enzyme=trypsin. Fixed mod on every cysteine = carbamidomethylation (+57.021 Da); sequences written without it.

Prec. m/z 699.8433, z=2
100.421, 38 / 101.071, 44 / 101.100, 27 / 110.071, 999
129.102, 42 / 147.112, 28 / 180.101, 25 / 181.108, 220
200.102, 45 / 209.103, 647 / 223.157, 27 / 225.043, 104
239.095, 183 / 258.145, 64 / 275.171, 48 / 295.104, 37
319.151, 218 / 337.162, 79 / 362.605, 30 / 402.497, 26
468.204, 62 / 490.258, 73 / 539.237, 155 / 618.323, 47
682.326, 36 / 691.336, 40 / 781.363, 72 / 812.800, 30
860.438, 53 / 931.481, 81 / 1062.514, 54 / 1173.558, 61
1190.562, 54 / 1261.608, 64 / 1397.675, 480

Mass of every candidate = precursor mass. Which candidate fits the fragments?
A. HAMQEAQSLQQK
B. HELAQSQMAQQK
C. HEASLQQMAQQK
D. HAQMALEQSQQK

Chosen: D (HAQMALEQSQQK). Matches among the b and y ions: 7 for A, 3 for B, 3 for C and 14 for D.

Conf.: 99%
Interpreted peaks: 147.112 -> y1+, 275.171 -> y2+, 490.258 -> y4+, 618.323 -> y5+, 860.438 -> y7+, 931.481 -> y8+, 1062.514 -> y9+, 1190.562 -> y10+, 1261.608 -> y11+, 209.103 -> b2+, 337.162 -> b3+, 468.204 -> b4+, 539.237 -> b5+, 781.363 -> b7+, 129.102 -> y1-H2O+, 258.145 -> y2-NH3+, 1173.558 -> y10-NH3+, 319.151 -> b3-H2O+, 181.108 -> a2+, 691.336 -> parent-NH3++, 200.102 -> internal-AQ, 101.071 -> imm Q, 110.071 -> imm H